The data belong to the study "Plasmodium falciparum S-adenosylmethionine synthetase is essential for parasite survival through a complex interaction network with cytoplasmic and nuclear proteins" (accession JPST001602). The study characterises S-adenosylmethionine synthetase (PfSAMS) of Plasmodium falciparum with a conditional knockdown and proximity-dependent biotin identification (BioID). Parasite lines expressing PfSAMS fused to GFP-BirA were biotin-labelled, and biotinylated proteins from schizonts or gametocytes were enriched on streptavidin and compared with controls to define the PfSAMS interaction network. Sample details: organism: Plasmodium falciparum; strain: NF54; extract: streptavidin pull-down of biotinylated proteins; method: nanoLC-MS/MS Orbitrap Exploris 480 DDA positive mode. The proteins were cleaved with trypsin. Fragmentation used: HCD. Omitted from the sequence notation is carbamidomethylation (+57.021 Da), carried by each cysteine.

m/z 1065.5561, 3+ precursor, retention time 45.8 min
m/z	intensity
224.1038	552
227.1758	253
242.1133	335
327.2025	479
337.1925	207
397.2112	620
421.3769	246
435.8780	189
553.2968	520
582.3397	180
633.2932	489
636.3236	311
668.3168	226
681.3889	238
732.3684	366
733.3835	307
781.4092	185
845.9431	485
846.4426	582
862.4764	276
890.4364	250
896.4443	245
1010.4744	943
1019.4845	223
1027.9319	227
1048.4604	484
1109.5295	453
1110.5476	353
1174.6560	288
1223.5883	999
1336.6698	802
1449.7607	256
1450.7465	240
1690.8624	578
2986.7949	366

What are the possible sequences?
  IIFFNNLVNVNSEPGSILNVNDLDGVSYK 0.99

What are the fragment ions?
397.2112 y3
553.2968 y5
668.3168 y6
781.4092 y7
896.4443 y8
1010.4744 y9
1109.5295 y10
1223.5883 y11
1336.6698 y12
1449.7607 y13
1690.8624 y16
845.9431 y16²⁺
227.1758 b2
862.4764 b7
1174.6560 b10
732.3684 b6-NH3
224.1038 int(PGS-H2O)
242.1133 int(PGS)
327.2025 int(NLV)
846.4426 y16²⁺ iso1

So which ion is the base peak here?
Peak at m/z 1223.5883, assigned y11: the last 11 residues (NVNDLDGVSYK), charge 1+.